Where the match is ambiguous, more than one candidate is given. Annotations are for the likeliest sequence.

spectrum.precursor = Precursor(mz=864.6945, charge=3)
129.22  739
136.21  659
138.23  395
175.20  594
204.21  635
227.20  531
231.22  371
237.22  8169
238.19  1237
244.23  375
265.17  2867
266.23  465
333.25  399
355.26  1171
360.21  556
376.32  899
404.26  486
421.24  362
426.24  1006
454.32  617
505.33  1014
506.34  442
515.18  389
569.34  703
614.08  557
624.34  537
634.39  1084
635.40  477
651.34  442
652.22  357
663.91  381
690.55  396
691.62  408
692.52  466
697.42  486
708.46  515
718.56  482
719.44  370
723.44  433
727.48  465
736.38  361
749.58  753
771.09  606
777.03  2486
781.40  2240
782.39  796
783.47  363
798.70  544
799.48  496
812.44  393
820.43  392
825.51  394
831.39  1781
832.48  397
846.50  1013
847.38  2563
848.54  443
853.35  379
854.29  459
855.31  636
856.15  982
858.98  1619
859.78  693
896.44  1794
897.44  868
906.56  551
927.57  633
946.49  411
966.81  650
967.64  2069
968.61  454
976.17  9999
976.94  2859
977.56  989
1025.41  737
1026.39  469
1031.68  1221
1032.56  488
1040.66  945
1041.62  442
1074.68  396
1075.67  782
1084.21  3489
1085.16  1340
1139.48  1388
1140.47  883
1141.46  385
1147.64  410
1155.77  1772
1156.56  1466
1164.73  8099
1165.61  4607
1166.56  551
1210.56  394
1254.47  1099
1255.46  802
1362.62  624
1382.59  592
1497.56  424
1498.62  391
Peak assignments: none
First choice: not identified
Neutral mass: 2591.062 Da

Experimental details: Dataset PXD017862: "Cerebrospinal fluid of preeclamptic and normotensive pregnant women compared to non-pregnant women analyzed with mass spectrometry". The origin of the sample is Homo sapiens. Conditions of this sample: material: cerebrospinal fluid. Protease: trypsin. Fragmentation: HCD; instrument: Orbitrap Fusion Lumos. Low-resolution MS/MS; allow 0.5 m/z on fragment masses.